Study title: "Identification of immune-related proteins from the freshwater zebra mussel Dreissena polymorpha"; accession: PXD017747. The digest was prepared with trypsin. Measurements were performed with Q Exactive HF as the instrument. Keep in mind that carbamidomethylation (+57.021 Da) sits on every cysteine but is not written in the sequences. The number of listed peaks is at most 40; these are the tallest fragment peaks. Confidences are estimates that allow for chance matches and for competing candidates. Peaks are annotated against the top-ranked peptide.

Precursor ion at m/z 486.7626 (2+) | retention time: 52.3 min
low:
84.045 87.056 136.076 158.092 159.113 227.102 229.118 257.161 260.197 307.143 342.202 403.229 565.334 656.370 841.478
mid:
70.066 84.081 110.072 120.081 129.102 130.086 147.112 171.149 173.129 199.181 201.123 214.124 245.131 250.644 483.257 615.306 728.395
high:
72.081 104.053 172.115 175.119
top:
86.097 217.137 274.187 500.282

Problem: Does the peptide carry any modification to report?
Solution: None to report.

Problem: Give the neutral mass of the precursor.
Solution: The m/z less the proton mass (1.00728), all multiplied by 2, is 971.511 Da.

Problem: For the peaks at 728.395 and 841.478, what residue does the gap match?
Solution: Here the gap is 113.083, a match for leucine or isoleucine (L/I) with its residue mass of 113.084.

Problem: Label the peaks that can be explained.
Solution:
y1 +R: 175.119
y2 +V: 274.187
y3 +E: 403.229
y4 +P: 500.282
y4²⁺: 250.644
y5 +D: 615.306
y6 +I: 728.395
y7 +L: 841.478
b2 +ML: 245.131
y1-NH3: 158.092
y2-NH3: 257.161
y4-NH3: 483.257
a2: 217.137
ID-CO internal: 201.123
PE internal: 227.102
ID internal: 229.118
LID internal: 342.202
immonium P: 70.066
immonium V: 72.081
immonium E-H2O: 84.045
immonium L/I: 86.097
immonium M: 104.053

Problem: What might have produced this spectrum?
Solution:
#1 MLIDPEVR	99%

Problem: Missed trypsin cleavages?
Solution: None were missed.

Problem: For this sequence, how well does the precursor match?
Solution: Theoretical m/z 486.7628; mass error -0.4 ppm.

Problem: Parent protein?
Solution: non-specific serine/threonine protein kinase (DPMN_135117, A0A9D4FYK3), residues 12 to 19.